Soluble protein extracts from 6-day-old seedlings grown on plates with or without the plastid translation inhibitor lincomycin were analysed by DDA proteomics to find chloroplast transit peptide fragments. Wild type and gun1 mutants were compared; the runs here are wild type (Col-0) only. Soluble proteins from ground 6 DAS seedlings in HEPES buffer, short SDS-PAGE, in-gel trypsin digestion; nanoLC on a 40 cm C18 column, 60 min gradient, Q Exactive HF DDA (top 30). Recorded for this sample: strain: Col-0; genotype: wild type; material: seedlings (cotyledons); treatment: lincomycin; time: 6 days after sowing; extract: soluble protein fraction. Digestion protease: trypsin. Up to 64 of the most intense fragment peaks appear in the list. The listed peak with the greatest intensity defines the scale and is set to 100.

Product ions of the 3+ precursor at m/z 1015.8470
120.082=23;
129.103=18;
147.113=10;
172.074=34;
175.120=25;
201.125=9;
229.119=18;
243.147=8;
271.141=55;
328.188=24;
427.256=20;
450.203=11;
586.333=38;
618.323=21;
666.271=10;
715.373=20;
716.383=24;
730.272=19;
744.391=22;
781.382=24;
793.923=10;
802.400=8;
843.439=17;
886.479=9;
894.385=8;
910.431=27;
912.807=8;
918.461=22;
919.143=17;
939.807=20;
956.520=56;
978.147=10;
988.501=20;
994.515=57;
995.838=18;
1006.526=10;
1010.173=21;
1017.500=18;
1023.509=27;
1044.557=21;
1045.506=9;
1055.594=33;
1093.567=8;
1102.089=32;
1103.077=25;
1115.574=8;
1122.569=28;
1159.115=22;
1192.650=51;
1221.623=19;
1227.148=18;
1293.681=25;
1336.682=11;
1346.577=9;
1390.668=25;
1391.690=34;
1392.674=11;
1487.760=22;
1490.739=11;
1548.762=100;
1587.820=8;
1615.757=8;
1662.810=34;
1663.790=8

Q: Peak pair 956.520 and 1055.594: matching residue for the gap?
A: The residue matching the gap of 99.074 is valine (V), residue mass 99.068.

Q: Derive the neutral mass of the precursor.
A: The neutral mass is 3044.519 Da, from (m/z − 1.00728) × 3.

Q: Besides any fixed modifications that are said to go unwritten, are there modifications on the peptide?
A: Yes, it has oxidation on M3 and carbamidomethylation on C5.

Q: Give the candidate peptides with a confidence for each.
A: IDM(ox)GC(cam)HIDGFIALVGHTHVLQEGPLSGR (secure, 99%)

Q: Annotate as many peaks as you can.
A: p-64^3 = 994.515, y9 = 956.520, y11 = 1192.650, y6 = 586.333, y10 = 1055.594, y21^2 = 1102.089, y1 = 175.120, y12 = 1293.681, immonium F = 120.082, y14 = 1487.760, y14^2 = 744.391, p-17^3 = 1010.173, y20^2 = 1044.557, y7 = 715.373, y26^3 = 939.807, b6 = 730.272, b2 = 229.119, y23^2 = 1227.148, y8 = 843.439, y27^3 = 978.147, y15^2 = 793.923, b6-64 = 666.271, a2 = 201.125, b19^2 = 1045.506, b12 = 1346.577, y21-17^2 = 1093.567, b15 = 1615.757, b8-64 = 894.385